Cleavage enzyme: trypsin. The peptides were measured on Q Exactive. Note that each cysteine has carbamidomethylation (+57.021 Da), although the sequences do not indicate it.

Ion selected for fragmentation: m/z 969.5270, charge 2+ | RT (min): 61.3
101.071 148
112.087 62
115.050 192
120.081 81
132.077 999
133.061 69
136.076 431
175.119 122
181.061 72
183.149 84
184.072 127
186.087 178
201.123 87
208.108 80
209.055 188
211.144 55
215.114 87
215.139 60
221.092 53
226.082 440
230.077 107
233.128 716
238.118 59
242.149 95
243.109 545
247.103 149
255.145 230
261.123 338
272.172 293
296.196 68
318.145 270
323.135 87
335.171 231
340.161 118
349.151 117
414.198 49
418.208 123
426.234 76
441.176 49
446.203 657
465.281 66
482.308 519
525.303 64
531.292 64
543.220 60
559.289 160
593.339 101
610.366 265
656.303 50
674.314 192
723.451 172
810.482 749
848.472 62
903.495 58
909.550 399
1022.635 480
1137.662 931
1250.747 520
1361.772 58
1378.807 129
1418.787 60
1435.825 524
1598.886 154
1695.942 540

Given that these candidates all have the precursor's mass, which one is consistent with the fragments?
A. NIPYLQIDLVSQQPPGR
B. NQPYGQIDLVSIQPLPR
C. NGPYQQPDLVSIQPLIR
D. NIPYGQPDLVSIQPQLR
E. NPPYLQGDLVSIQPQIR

B, peptide NQPYGQIDLVSIQPLPR.

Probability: 0.99
Ions assigned:
- 101.07: immonium Q
- 112.09: immonium R-NH3
- 136.08: immonium Y
- 175.12: y1
- 183.15: internal PL-CO
- 186.09: internal GQ
- 201.12: internal SI
- 211.14: internal PL
- 215.11: a2
- 221.09: internal YG
- 226.08: b2-NH3
- 233.13: internal PY-CO
- 242.15: internal QI
- 243.11: b2
- 255.15: y2-NH3
- 261.12: internal PY
- 272.17: y2
- 318.15: internal PYG
- 323.14: b3-NH3
- 340.16: b3
- 349.15: internal YGQ
- 414.20: internal GQID
- 426.23: internal SIQP
- 446.20: internal QPYG
- 465.28: y4-NH3
- 482.31: y4
- 543.22: b5-NH3
- 559.29: internal PYGQI
- 593.34: y5-NH3
- 610.37: y5
- 674.31: internal PYGQID
- 723.45: y6
- 810.48: y7
- 848.47: y15^2
- 903.50: y16-H2O^2
- 909.55: y8
- 1022.64: y9
- 1137.66: y10
- 1250.75: y11
- 1361.77: y12-NH3
- 1378.81: y12
- 1418.79: y13-NH3
- 1435.83: y13
- 1598.89: y14
- 1695.94: y15